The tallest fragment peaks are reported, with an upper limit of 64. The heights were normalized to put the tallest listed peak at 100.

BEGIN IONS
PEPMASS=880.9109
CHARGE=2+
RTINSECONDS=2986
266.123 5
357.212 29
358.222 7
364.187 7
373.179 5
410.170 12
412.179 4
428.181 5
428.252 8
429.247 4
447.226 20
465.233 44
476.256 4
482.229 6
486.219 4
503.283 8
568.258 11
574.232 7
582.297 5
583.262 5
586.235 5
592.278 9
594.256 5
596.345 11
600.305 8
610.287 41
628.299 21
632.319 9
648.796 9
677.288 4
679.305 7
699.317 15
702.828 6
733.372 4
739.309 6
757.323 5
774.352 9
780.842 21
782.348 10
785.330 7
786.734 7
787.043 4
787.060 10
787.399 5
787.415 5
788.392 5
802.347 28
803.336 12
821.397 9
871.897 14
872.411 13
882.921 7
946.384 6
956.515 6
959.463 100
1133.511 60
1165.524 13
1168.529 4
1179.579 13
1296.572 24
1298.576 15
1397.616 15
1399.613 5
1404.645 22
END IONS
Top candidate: SLYTYC[Propionamide]PETEEINK, 0.99
Modified residues: propionamide on C6
Molecular formula: C77H117N17O28S
Precursor error: +5.6 ppm
Bond coverage: 8 of 13
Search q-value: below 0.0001
Protein: Calmodulin-regulated spectrin-associated protein 2 (CAMSAP2, Q08AD1)
Organism: Homo sapiens
Observed mass: 1759.807 Da
Order taken from the database: S1-L2, P7-E8, E11-K14
Annotated peaks:
mz,ion
357.212,y3-NH3
364.187,b3
410.170,internal YTY-H2O
428.181,internal YTY
447.226,b4-H2O
465.233,b4
486.219,internal EEIN
503.283,y4
586.235,internal PETEE
600.305,a5
610.287,b5-H2O
628.299,b5
632.319,y5
648.796,y10²⁺
699.317,y11²⁺
733.372,y6
774.352,a6
780.842,y12²⁺
802.347,b6
871.897,p-H2O²⁺
959.463,y8
1133.511,y9
1296.572,y10
1397.616,y11

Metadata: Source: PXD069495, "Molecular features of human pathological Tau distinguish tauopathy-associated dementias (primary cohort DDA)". Biological source: Homo sapiens. Experimental condition: material: cerebral cortex; clinical group: chronic traumatic encephalopathy; extract: sarkosyl-insoluble fraction. The protease used was trypsin. For these measurements the instrument was timsTOF Pro.